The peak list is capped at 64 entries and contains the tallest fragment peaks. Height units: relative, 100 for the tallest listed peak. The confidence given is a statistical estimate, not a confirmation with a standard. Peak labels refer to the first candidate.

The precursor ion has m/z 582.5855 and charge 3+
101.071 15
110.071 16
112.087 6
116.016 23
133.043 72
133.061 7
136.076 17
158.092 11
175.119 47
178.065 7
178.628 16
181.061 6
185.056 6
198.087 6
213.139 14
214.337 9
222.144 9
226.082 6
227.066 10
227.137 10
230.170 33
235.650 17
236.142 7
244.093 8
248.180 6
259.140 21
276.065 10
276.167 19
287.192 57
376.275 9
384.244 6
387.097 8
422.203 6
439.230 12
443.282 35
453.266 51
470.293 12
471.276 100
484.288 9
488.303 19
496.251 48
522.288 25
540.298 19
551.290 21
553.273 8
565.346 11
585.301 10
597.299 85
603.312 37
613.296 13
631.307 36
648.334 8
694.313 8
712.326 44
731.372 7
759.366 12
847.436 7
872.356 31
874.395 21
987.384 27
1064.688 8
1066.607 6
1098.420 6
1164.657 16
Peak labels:
175.119	y1
276.167	y2
439.230	y3
496.251	y4
597.299	y5
712.326	y6
872.356	y7
987.384	y8
287.192	b1
384.244	b2
471.276	b3
631.307	b4
759.366	b5
874.395	b6
158.092	y1-17
259.140	y2-17
422.203	y3-17
694.313	y6-18
1098.420	y9-17
453.266	b3-18
613.296	b4-18
443.282	a3
603.312	a4
731.372	a5
244.093	int. QD
276.065	int. DC[+57.0215]
101.071	Q immonium
112.087	R-17 immonium
133.043	C(cam) immonium
136.076	Y immonium
230.170	tag ion
Match: [+229.1629]-GPSC[+57.0215]QDC[+57.0215]DTGYTR - 99%
PTMs: a TMT 6/10/11-plex tag on the N-terminus, carbamidomethylation on C4 and carbamidomethylation on C7 | Theoretical neutral mass: 1744.7348 Da | Matched intensity: 71% | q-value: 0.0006 | Species: Homo sapiens | Order not shown by the fragments: none

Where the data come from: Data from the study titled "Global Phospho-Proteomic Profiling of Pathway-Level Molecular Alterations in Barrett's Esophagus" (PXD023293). The sample comes from Homo sapiens. Enzymatic digestion was performed using trypsin. Instrument | Q Exactive HF-X. Multiply charged fragments may be listed at their singly charged m/z, since the data were charge-deconvoluted.